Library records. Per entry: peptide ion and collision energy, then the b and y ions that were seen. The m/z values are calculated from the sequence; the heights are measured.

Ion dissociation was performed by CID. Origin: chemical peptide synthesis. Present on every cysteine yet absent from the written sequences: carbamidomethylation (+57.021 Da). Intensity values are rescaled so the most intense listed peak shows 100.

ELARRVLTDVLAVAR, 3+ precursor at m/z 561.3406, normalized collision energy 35
173.116 1 y3++
175.119 3 y1
243.134 1 b2
246.156 1 y2
265.176 1 y5++
313.690 3 b5++
314.171 3 b3
314.711 1 y6++
345.224 4 y3
363.224 1 b6++
372.224 1 y7++
416.262 15 y4
419.767 2 b7++
422.748 1 y8++
470.272 6 b4
470.290 6 b8++
479.290 10 y9++
527.804 100 b9++
529.346 22 y5
577.338 3 b10++
606.875 2 y11++
626.373 1 b5
628.414 49 y6
633.880 3 b11++
669.399 15 b12++
684.925 1 y12++
718.933 11 b13++
720.444 2 y13++
725.442 2 b6
743.441 7 y7
754.451 12 b14++
838.526 1 b7
844.489 6 y8
939.573 1 b8
957.573 2 y9
1054.600 1 b9
1056.641 1 y10
1153.669 1 b10
1266.753 1 b11
1337.790 1 b12
1436.858 1 b13

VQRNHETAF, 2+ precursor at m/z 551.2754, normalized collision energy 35
166.086 4 y1
228.134 1 b2
237.123 4 y2
302.640 1 y5++
318.172 4 b5++
338.171 4 y3
382.694 25 b6++
384.235 3 b3
433.217 67 b7++
437.712 4 y7++
467.214 4 y4
468.736 100 b8++
498.278 12 b4
501.741 6 y8++
604.273 3 y5
635.337 16 b5
718.315 1 y6
764.380 18 b6
865.427 3 b7
874.417 5 y7
936.465 1 b8
1002.475 1 y8

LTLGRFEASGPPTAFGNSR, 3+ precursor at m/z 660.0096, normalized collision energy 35
188.601 1 y3++
215.139 1 b2
217.111 1 y4++
262.151 1 y2
271.176 1 b5++
290.646 1 y5++
326.164 1 y6++
328.223 1 b3
376.194 2 y3
385.245 1 b4
409.232 1 b7++
425.214 3 y8++
433.215 15 y4
444.751 1 b8++
473.741 100 y9++
488.267 2 b9++
502.251 21 y10++
516.777 11 b10++
541.346 2 b5
545.767 10 y11++
565.304 20 b11++
580.284 27 y5
581.286 12 y12++
613.830 5 b12++
645.807 4 y13++
651.321 16 y6
688.414 2 b6
699.872 17 b14++
752.369 5 y7
773.407 12 b15++
801.917 2 b16++
817.457 8 b7
825.903 11 y16++
849.421 34 y8
858.939 2 b17++
882.445 30 y17++
888.494 8 b8
902.455 2 b18++
932.969 2 y18++
946.474 15 y9
975.526 18 b9
1003.496 4 y10
1032.547 44 b10
1090.528 2 y11
1129.600 1 b11
1161.565 1 y12
1327.700 1 b13
1398.738 1 b14

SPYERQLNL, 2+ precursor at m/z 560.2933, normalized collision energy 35
185.092 6 b2
246.145 33 y2
317.153 1 b5++
322.198 1 y5++
348.155 10 b3
359.229 6 y3
381.182 3 b6++
386.719 1 y6++
437.725 18 b7++
468.251 48 y7++
477.198 30 b4
487.287 33 y4
494.746 79 b8++
516.777 51 y8++
633.299 15 b5
643.389 30 y5
761.358 21 b6
772.431 32 y6
874.442 100 b7
935.495 39 y7
988.485 9 b8
1032.547 1 y8

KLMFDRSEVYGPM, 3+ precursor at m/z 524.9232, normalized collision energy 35
150.058 1 y1
242.186 1 b2
247.111 11 y2
260.651 1 b4++
304.133 7 y3
318.165 1 b5++
373.227 1 b3
396.215 1 b6++
467.196 7 y4
469.724 1 y8++
504.253 3 b8++
520.295 1 b4
553.787 19 b9++
566.264 2 y5
635.318 18 b10++
635.322 18 b5
663.829 100 b11++
666.292 3 y11++
695.307 3 y6
712.356 22 b12++
782.339 1 y7
791.423 1 b6
878.455 1 b7
938.440 1 y8
1007.498 1 b8
1200.535 1 y10

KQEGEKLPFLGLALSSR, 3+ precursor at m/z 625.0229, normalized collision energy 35
175.095 1 y3++
175.119 1 y1
222.116 2 b4++
257.161 2 b2
262.151 4 y2
267.156 1 y5++
323.698 1 y6++
349.183 15 y3
352.208 1 y7++
386.203 4 b3
407.227 5 b7++
408.751 2 y8++
443.225 2 b4
455.753 3 b8++
462.267 32 y4
482.285 1 y9++
529.287 21 b9++
530.811 54 y10++
533.304 54 y5
572.267 33 b5
585.830 55 b10++
587.353 17 y11++
614.340 13 b11++
646.388 19 y6
651.401 4 y12++
670.882 13 b12++
700.362 10 b6
703.410 100 y7
706.401 24 b13++
715.922 3 y13++
744.433 15 y14++
762.943 12 b14++
806.459 5 b15++
808.954 35 y15++
813.446 29 b7
816.494 38 y8
849.975 1 b16++
872.983 69 y16++
910.499 1 b8
963.562 9 y9
1057.568 2 b9
1060.615 27 y10
1170.652 1 b10
1173.699 3 y11
1227.673 1 b11
1301.794 1 y12
1411.794 1 b13
1487.858 1 y14

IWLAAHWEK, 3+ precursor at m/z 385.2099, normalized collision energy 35
147.113 1 y1
276.155 1 y2
300.150 17 y4++
300.171 17 b2
335.669 3 y5++
346.698 1 b6++
371.188 7 y6++
413.255 1 b3
427.730 100 y7++
439.737 1 b7++
462.235 2 y3
484.292 1 b4
504.259 1 b8++
520.769 63 y8++
555.329 1 b5
599.294 1 y4
670.331 3 y5
692.388 1 b6
741.368 4 y6
854.452 1 y7
878.467 1 b7

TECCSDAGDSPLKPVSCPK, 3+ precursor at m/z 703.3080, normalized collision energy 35
231.098 5 b2
244.166 1 y2
246.118 1 y4++
344.178 1 y6++
391.128 3 b3
404.196 1 y3
408.226 2 y7++
464.768 1 y8++
491.228 1 y4
513.294 1 y9++
551.159 2 b4
556.810 18 y10++
590.297 2 y5
614.324 2 y11++
638.191 1 b5
642.834 10 y12++
678.353 13 y13++
687.349 11 y6
711.287 1 b13++
735.867 12 y14++
753.218 2 b6
759.814 1 b14++
779.383 28 y15++
809.348 1 b15++
815.444 1 y7
824.255 1 b7
859.398 42 y16++
881.276 1 b8
928.528 1 y8
932.879 2 b17++
939.413 100 y17++
981.406 1 b18++
996.303 4 b9
1003.934 1 y18++
1025.581 1 y9
1083.335 1 b10
1112.613 2 y10
1180.388 1 b11
1227.640 1 y11
1284.662 1 y12
1293.472 1 b12
1355.699 1 y13
1421.567 1 b13
1518.620 1 b14
1557.758 1 y15

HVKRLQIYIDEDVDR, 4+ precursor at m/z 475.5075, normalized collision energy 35
175.119 5 y1
195.111 4 y3++
212.143 1 b5+++
237.135 1 b2
252.624 6 y4++
254.829 1 b6+++
290.146 33 y2
317.146 4 y5++
346.878 2 b8+++
381.740 1 b6++
384.573 8 b9+++
389.214 30 y3
422.915 37 b10+++
431.201 1 y7++
438.282 1 b7++
465.930 34 b11+++
504.241 100 y4
504.272 100 b12+++
512.267 1 y12+++
512.733 1 y8++
519.814 8 b8++
537.295 18 b13+++
554.965 1 y13+++
569.275 2 y9++
575.637 1 b14+++
576.356 21 b9++
633.870 25 b10++
634.415 20 b5
689.846 1 y11++
698.391 19 b11++
748.311 7 y6
755.904 31 b12++
762.473 1 b6
861.395 1 y7

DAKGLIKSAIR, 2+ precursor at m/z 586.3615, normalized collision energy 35
175.119 3 y1
187.071 1 b2
243.140 1 b5++
288.203 2 y2
315.166 2 b3
344.229 1 y6++
359.240 4 y3
372.188 6 b4
407.245 1 b8++
429.282 23 y8++
442.764 1 b9++
446.272 25 y4
485.272 19 b5
493.329 58 y9++
499.306 1 b10++
528.848 100 y10++
574.367 35 y5
598.356 12 b6
687.451 42 y6
726.451 5 b7
800.535 15 y7
813.483 1 b8
857.557 71 y8
884.520 2 b9
985.652 1 y9
997.604 8 b10